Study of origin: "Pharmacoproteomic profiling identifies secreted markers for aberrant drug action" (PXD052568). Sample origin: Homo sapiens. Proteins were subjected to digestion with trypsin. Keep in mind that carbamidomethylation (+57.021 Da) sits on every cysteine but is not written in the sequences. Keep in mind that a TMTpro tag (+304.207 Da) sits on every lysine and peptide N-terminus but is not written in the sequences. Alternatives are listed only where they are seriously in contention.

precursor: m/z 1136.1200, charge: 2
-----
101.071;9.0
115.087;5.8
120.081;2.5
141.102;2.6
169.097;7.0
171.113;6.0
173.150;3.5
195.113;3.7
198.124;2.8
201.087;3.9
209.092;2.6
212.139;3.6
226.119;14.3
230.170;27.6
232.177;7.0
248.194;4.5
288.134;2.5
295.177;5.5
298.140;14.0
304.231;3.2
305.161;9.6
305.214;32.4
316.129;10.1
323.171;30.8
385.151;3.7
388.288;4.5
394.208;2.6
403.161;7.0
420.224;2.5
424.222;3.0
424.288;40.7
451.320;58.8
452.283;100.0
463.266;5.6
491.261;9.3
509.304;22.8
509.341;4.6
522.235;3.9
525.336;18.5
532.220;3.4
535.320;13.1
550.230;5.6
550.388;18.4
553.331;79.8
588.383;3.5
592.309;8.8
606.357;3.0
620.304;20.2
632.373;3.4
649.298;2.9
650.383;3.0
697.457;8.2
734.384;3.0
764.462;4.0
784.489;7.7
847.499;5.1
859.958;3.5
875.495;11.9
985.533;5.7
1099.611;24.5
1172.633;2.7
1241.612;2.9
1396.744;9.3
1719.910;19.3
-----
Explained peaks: b1 (452.283) | b2 (553.331) | y1 (451.320) | a1 (424.288) | cleaved tag (305.214) | int. PPQ (323.171) | y6 (1099.611) | int. PPQPAE (620.304) | a2 (525.336) | y2 (550.388) | int. PQ (226.119) | int. PAE (298.140) | b2-H2O (535.320) | b5 (875.495) | int. PW(diox) (316.129) | int. PPQPA (491.261) | y9 (1396.744) | imm. Q (101.071) | y3 (697.457) | y4 (784.489) | int. PA (169.097) | int. PW(diox)S (403.161) | y5-NH3 (985.533) | int. PW(diox)SF (550.230) | a5 (847.499) | int. AE (201.087) | int. PP (195.113) | int. PW(diox)S-H2O (385.151) | y12++ (859.958) | b3-H2O (632.373) | b3 (650.383) | int. TPPQ (424.222) | int. PW(diox)SFV (649.298) | int. PQ-CO (198.124) | b8 (1172.633) | int. PA-CO (141.102) | int. PQPA (394.208) | int. PW(diox)-CO (288.134) | int. PPQP (420.224) | imm. F (120.081)
Sequences that fit:
#1 FTPPQPAEPW(diox)SFVK: 0.90
Calculated mass: 2270.2233 Da
Precursor error: +1.0 ppm
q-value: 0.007
Protein: Liver carboxylesterase 1 (CES1, P23141)
Position in protein: 65-78
Taxon: Homo sapiens
Precursor neutral mass: 2270.225 Da
Stretches of unproven order: P4-Q5, P6-E8, P9-W10